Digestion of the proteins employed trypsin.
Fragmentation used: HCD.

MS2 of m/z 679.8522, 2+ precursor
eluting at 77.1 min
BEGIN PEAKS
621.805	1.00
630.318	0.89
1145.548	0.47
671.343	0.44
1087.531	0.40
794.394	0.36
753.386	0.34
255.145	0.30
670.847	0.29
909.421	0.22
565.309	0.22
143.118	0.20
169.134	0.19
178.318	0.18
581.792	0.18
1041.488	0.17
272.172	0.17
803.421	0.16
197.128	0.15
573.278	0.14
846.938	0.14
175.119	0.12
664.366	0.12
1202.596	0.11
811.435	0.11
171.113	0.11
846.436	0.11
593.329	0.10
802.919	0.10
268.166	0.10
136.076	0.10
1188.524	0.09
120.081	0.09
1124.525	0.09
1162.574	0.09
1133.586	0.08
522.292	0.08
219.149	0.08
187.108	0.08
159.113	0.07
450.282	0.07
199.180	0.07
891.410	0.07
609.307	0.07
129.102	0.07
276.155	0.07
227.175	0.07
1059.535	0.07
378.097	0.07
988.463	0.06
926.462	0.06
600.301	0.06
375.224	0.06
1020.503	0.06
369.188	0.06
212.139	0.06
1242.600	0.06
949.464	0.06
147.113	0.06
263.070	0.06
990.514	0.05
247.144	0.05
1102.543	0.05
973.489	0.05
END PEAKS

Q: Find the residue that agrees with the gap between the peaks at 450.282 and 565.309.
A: The two peaks differ by 115.027; this matches aspartate (D), residue mass 115.027.

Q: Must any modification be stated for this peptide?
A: No reportable modification.

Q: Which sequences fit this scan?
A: VPPRDGFFGNPR
Confidence in the match: confident

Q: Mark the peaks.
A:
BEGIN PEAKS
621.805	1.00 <y11-NH3++>
630.318	0.89 <y11++>
1145.548	0.47 <y10-NH3>
671.343	0.44 <parent-NH3++>
1087.531	0.40 <b10>
794.394	0.36 <y7>
753.386	0.34 <unassigned>
255.145	0.30 <y2-NH3>
670.847	0.29 <parent-H2O++>
909.421	0.22 <y8>
565.309	0.22 <b5>
143.118	0.20 <unassigned>
169.134	0.19 <a2>
178.318	0.18 <unassigned>
581.792	0.18 <y10++>
1041.488	0.17 <unassigned>
272.172	0.17 <y2>
803.421	0.16 <unassigned>
197.128	0.15 <b2>
573.278	0.14 <y5-NH3>
846.938	0.14 <unassigned>
175.119	0.12 <y1>
664.366	0.12 <unassigned>
1202.596	0.11 <unassigned>
811.435	0.11 <unassigned>
171.113	0.11 <unassigned>
846.436	0.11 <unassigned>
593.329	0.10 <unassigned>
802.919	0.10 <unassigned>
268.166	0.10 <unassigned>
136.076	0.10 <unassigned>
1188.524	0.09 <unassigned>
120.081	0.09 <imm(F)>
1124.525	0.09 <unassigned>
1162.574	0.09 <y10>
1133.586	0.08 <unassigned>
522.292	0.08 <unassigned>
219.149	0.08 <unassigned>
187.108	0.08 <unassigned>
159.113	0.07 <unassigned>
450.282	0.07 <b4>
199.180	0.07 <unassigned>
891.410	0.07 <y8-H2O>
609.307	0.07 <unassigned>
129.102	0.07 <unassigned>
276.155	0.07 <unassigned>
227.175	0.07 <unassigned>
1059.535	0.07 <a10>
378.097	0.07 <unassigned>
988.463	0.06 <unassigned>
926.462	0.06 <unassigned>
600.301	0.06 <unassigned>
375.224	0.06 <unassigned>
1020.503	0.06 <unassigned>
369.188	0.06 <y6++>
212.139	0.06 <unassigned>
1242.600	0.06 <y11-NH3>
949.464	0.06 <unassigned>
147.113	0.06 <unassigned>
263.070	0.06 <unassigned>
990.514	0.05 <unassigned>
247.144	0.05 <unassigned>
1102.543	0.05 <unassigned>
973.489	0.05 <b9>
END PEAKS

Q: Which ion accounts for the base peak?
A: That peak, m/z 621.805, is y11-NH3++: the last 11 residues (PPRDGFFGNPR), charge 2+ after loss of ammonia.

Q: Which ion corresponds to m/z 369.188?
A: Assignment for m/z 369.188: y6++, i.e. the last 6 residues (FFGNPR), charge 2+.

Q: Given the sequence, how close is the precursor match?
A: The error is +0.5 ppm relative to the theoretical m/z of 679.8518.